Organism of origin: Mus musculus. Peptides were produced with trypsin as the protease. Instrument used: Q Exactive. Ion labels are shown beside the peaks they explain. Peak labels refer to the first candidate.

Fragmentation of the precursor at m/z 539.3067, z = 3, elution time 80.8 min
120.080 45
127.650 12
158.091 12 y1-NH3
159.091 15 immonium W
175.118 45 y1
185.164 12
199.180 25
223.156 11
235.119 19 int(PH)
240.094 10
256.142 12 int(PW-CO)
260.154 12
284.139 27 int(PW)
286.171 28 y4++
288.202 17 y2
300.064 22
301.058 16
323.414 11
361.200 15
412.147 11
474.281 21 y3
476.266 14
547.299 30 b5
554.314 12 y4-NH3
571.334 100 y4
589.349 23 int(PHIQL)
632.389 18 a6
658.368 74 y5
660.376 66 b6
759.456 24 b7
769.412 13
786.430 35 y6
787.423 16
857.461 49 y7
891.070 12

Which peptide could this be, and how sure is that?
APHIQLVAQSPWLR
ID confidence: 99%

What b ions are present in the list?
b5, b6 and b7.

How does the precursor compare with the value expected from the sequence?
The computed m/z is 539.3071; the error is therefore -0.7 ppm.

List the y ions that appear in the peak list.
y1, y2, y3, y4, y5, y6 and y7.

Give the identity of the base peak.
Identity of m/z 571.334: y4 - the last 4 residues (PWLR), charge 1+.